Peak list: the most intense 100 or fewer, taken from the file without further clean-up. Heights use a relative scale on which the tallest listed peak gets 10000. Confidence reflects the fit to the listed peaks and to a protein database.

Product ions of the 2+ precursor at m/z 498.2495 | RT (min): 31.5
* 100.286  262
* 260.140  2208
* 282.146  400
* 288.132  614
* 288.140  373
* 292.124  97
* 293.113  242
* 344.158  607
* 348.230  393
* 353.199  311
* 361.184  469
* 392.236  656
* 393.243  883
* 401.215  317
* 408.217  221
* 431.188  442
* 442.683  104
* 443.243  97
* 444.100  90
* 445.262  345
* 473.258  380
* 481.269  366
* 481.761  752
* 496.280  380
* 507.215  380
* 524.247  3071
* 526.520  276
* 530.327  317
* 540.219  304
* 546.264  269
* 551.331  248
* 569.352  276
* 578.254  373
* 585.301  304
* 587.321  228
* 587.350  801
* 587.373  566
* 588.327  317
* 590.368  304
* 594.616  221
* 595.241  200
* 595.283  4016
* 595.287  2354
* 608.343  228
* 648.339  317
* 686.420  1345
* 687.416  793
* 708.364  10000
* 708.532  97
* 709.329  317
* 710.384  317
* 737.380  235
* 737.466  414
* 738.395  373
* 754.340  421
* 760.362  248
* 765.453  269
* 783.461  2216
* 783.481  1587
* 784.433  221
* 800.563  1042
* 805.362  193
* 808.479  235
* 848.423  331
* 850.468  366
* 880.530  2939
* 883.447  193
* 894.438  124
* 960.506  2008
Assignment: TWLAYADR
P(correct): 99%
Mods: none; Molecular formula: C46H66N12O13; Theoretical neutral mass: 994.4872 Da; Matched intensity: 42%; Cleavages seen: 5 of 7; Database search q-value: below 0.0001; From protein: Probable lipid II flippase MurJ (mviN, A0A0H3C4E4); Species: Caulobacter vibrioides; Observed mass: 994.484 Da
Annotated peaks: a2 260.140 | b2 288.132 | y3-17 344.158 | y3 361.184 | b3 401.215 | y4-17 507.215 | y4 524.247 | y5-17 578.254 | y5 595.283 | y6 708.364 | y7 894.438

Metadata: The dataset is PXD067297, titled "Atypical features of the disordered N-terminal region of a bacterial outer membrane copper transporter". Species of origin: Caulobacter vibrioides NA1000. The sample: strain: NA1000; medium: PYE. Enzyme used for proteolysis: trypsin. Run on timsTOF Pro.